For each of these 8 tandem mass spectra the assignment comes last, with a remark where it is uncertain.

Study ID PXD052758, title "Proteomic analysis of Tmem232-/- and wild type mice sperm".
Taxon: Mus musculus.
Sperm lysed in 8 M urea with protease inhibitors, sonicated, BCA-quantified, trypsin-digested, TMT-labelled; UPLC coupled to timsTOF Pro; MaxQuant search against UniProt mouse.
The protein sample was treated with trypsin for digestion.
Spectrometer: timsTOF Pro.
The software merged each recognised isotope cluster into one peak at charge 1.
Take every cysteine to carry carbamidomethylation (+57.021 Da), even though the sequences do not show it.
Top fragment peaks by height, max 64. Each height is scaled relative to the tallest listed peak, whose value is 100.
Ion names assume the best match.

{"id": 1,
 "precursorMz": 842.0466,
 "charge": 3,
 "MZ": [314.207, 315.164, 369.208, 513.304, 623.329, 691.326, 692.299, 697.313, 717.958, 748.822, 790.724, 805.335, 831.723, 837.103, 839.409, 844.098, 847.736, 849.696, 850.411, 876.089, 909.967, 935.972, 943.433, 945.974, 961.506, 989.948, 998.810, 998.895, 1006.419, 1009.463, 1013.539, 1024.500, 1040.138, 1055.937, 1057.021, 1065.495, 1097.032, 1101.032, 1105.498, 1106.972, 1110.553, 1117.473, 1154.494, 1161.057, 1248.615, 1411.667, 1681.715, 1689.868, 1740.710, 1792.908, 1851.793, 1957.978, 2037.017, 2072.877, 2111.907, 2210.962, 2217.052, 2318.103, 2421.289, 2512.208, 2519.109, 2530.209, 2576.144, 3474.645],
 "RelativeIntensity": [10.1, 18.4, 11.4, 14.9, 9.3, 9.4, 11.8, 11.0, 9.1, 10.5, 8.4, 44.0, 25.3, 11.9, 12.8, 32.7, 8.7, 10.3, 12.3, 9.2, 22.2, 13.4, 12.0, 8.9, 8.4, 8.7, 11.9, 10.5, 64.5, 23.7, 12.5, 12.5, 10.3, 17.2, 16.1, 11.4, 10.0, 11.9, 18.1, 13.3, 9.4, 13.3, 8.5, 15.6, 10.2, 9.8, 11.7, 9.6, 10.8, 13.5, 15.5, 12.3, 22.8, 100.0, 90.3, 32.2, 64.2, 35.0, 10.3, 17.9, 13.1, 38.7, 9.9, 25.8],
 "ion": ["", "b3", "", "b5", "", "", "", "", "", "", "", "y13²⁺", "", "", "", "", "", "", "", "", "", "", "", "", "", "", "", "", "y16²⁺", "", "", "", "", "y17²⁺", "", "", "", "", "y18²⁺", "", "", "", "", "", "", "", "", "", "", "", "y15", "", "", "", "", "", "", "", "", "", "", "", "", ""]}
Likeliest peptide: SNIVVCLENGQWSSHETFCEK
Confidence in the match: probable, 90%
Also possible: none close

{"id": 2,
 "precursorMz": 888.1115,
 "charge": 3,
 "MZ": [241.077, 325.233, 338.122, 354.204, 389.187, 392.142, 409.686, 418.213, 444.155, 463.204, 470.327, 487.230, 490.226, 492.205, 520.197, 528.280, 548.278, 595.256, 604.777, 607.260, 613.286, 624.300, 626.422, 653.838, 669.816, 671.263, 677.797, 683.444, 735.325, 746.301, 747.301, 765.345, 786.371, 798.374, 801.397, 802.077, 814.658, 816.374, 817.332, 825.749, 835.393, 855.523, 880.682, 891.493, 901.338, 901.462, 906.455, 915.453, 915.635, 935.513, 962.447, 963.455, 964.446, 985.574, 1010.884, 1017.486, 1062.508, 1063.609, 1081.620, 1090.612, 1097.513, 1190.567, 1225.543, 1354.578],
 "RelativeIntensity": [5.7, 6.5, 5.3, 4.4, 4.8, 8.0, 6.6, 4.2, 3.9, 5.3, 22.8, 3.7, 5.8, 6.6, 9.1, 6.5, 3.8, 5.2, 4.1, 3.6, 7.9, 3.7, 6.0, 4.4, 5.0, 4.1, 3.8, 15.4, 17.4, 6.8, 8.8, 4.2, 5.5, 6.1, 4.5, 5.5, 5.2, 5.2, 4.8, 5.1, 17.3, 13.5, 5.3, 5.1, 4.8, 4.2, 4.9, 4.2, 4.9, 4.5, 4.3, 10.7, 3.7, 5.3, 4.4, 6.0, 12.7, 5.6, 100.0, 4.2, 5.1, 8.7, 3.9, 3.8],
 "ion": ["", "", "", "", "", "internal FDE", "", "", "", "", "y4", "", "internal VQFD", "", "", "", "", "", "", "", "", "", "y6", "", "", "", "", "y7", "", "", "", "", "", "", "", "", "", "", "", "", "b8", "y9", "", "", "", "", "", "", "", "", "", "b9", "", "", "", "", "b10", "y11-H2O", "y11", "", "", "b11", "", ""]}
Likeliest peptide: VEPYSSTAQVQFDEPEATGGVPILK
Confidence in the match: probable, 90%
Also possible: none close

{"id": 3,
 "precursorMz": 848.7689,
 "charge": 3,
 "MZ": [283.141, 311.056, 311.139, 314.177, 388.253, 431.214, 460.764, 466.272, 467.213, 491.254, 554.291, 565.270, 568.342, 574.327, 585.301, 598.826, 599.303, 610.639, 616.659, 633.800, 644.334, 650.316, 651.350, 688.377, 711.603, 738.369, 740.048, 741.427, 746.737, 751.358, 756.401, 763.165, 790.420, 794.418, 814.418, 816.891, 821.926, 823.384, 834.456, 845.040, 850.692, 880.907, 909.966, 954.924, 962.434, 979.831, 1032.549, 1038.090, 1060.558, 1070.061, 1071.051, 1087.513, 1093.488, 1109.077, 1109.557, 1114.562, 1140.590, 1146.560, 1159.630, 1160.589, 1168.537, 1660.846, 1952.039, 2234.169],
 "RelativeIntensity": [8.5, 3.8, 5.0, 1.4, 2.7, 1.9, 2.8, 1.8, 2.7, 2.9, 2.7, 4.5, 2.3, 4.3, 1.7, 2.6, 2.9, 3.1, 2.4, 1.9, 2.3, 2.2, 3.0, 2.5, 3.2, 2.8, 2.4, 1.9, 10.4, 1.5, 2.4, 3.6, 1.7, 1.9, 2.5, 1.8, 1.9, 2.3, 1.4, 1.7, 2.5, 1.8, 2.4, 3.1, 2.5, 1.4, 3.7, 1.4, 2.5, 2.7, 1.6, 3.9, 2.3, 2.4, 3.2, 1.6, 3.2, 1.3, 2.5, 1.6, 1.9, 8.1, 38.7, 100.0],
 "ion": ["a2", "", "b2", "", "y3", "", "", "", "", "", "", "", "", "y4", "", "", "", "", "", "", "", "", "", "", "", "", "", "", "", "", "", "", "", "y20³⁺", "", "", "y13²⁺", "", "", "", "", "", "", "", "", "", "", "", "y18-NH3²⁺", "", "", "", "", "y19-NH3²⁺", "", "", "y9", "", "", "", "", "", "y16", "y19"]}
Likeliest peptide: YFPGQPLVQNFLHSINDWLQK
Confidence in the match: probable, 90%
Also possible: none close

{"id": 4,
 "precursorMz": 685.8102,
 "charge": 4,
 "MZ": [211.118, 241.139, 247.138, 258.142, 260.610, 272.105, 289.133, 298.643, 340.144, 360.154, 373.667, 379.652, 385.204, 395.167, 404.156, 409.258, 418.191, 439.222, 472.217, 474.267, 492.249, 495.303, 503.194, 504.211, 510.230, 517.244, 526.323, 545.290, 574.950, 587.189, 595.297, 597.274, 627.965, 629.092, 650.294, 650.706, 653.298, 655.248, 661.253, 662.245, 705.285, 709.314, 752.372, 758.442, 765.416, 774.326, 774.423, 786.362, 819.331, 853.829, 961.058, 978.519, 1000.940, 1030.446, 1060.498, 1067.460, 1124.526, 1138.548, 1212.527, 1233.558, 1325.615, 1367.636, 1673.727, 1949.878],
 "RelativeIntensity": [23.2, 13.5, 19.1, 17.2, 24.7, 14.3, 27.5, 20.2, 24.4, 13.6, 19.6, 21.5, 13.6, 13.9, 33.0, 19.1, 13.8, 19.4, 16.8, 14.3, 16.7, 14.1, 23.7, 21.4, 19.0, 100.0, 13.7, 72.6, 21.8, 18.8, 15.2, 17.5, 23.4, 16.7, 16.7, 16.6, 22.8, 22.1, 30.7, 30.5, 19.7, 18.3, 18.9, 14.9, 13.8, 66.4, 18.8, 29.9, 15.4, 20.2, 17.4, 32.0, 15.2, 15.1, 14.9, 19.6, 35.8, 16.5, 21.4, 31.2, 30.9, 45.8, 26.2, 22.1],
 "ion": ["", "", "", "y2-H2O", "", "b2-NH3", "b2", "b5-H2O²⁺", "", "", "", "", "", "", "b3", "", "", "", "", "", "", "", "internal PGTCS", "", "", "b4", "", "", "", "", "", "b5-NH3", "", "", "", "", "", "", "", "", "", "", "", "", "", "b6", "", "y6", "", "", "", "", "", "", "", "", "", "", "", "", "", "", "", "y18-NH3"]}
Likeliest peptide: CKDLPCPGTCSVQGGSHIFTFDEK
Confidence in the match: uncertain, 60%
Also possible: none close

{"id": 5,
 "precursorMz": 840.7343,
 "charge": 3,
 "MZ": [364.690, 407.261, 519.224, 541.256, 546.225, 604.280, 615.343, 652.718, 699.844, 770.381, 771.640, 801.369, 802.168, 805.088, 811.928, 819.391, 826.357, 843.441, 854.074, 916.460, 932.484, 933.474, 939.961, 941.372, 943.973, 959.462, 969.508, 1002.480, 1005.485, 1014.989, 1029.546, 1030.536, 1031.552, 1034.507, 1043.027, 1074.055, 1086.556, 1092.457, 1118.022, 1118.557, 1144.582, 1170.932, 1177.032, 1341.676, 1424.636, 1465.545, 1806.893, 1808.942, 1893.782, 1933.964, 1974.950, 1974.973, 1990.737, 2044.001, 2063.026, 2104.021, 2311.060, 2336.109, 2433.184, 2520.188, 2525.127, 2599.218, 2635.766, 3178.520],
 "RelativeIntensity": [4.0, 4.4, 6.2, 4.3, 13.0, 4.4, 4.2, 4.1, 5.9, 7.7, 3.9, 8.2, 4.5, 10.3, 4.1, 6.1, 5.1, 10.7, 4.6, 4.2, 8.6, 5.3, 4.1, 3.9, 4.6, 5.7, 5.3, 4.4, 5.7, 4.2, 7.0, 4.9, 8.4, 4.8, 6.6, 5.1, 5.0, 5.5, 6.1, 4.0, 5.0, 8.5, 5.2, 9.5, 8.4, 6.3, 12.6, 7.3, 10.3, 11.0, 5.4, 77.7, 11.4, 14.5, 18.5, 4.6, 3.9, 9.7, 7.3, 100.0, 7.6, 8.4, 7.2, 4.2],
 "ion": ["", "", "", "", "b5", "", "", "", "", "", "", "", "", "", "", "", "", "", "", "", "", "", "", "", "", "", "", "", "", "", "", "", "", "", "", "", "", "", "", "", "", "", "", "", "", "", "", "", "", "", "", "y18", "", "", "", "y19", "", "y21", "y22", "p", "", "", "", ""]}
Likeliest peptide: SPTMEPLLATAHM[Oxidation]SQSTAQYPSR
Confidence in the match: uncertain, 60%
Also possible: IEGHKEIHCSENGLWSNEKPR, outside chance, 10%
Different peptides fit this precursor.

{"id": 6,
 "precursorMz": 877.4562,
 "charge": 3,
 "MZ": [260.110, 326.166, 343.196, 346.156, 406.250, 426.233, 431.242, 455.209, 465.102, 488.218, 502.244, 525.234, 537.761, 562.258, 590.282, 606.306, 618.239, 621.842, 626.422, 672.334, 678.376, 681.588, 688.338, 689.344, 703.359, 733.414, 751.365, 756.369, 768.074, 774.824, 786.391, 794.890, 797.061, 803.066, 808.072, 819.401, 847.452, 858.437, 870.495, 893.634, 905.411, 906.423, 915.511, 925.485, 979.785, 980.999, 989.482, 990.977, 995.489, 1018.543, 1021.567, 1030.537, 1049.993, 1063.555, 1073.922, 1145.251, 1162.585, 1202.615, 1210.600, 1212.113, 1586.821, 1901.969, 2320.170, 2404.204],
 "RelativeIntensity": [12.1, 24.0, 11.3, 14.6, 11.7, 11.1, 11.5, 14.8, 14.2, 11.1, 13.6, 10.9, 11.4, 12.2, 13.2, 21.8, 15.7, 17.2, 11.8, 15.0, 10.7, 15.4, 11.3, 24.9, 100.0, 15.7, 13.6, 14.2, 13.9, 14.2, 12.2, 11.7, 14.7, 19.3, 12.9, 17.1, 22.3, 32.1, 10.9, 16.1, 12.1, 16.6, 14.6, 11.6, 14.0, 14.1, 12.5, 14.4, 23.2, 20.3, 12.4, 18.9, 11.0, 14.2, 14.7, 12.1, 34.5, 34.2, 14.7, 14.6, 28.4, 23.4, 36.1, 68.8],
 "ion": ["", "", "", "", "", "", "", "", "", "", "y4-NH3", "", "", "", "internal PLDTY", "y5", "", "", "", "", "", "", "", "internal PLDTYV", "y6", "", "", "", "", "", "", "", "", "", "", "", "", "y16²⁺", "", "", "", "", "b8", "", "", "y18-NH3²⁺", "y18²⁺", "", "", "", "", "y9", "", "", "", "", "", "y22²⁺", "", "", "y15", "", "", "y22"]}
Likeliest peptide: LLPLDTYVESPAAVMDLVPSDKEK
Confidence in the match: probable, 90%
Also possible: none close

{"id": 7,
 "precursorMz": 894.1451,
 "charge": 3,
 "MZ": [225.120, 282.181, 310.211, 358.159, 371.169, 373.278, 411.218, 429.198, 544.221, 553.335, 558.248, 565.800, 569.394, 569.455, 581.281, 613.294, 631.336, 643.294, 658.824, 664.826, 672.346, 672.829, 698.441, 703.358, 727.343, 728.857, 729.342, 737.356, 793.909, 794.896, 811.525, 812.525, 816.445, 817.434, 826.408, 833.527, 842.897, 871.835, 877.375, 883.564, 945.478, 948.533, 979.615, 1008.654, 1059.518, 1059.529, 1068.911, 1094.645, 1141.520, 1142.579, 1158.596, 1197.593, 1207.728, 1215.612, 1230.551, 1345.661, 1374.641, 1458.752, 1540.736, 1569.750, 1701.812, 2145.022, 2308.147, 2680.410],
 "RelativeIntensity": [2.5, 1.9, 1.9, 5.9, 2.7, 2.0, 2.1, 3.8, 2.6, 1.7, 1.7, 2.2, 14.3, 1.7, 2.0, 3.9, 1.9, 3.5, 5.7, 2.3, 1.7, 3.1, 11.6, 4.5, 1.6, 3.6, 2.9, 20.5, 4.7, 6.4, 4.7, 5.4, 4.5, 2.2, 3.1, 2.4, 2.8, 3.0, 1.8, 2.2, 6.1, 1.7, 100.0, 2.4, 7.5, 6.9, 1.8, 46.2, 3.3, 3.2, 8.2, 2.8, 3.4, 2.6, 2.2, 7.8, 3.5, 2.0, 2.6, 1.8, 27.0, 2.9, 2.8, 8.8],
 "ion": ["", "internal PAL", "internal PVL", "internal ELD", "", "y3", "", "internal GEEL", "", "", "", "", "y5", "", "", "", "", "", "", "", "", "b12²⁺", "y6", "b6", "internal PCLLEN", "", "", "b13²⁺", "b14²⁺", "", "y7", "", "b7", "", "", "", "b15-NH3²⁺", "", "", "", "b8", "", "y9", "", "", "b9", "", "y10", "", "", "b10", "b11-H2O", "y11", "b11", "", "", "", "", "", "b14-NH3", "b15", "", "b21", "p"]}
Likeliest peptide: FGKPCLLENVGEELDPALEPVLLK
Confidence in the match: secure, 99%
Also possible: none close

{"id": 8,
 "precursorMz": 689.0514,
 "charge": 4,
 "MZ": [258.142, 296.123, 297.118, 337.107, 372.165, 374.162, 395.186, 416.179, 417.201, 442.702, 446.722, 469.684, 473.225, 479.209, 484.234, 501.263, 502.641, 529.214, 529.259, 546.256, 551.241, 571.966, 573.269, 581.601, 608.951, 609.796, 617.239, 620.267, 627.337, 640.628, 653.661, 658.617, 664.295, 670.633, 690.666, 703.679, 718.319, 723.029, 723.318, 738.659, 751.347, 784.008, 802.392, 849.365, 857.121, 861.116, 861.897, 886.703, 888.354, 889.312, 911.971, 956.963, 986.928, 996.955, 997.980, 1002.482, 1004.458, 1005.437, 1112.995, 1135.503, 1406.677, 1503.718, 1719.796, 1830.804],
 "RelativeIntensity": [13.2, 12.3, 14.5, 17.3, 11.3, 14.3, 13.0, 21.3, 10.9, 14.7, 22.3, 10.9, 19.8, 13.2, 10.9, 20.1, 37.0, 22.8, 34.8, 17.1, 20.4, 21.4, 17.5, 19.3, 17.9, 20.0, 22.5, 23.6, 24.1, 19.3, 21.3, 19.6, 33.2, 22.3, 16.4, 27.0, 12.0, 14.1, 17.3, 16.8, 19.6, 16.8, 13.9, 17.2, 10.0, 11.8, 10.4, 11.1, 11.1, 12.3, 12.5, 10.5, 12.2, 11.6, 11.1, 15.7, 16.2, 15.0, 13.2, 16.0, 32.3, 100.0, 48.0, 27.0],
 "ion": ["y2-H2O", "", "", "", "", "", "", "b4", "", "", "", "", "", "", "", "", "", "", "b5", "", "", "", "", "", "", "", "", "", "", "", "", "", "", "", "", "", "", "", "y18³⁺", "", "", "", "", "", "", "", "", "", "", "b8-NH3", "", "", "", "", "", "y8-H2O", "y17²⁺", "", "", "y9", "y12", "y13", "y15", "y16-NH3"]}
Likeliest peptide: ATENLGCCQTDPSLADEDDKKEEK
Confidence in the match: probable, 90%
Also possible: none close